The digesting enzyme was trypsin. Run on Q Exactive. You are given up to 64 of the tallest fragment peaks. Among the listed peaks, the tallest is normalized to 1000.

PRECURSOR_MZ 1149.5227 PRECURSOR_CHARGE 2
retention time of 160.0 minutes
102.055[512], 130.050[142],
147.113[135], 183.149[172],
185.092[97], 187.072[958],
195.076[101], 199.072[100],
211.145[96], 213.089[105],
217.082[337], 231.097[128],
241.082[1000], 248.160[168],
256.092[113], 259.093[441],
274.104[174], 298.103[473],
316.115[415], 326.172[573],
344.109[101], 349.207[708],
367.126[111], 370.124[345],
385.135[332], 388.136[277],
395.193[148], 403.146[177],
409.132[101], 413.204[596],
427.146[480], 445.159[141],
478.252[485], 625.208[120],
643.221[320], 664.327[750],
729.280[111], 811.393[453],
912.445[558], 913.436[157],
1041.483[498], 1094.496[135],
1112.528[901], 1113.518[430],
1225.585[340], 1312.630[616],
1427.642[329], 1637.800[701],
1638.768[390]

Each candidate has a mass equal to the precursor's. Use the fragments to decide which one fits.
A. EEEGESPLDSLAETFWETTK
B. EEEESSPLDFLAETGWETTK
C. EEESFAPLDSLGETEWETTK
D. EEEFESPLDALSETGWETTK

It is A, EEEGESPLDSLAETFWETTK. Match counts for b and y ions: 15 for A, 7 for B, 8 for C and 7 for D.

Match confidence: confident
Annotation:
ion	m/z
a1	102.055
y1	147.113
int. PL-CO	183.149
int. SP	185.092
int. EG	187.072
int. ES-H2O	199.072
int. PL	211.145
int. ES	217.082
a2	231.097
b2-H2O	241.082
y2	248.160
int. GES-H2O	256.092
b2	259.093
int. GES	274.104
int. EEG-H2O	298.103
int. EEG	316.115
int. PLD	326.172
y3	349.207
b3-H2O	370.124
b3	388.136
int. EGES	403.146
int. SPLD	413.204
b4-H2O	427.146
b4	445.159
y4	478.252
b6-H2O	643.221
y5	664.327
y6	811.393
y7	912.445
y8	1041.483
y9-H2O	1094.496
y9	1112.528
y11	1312.630
y12	1427.642
y14	1637.800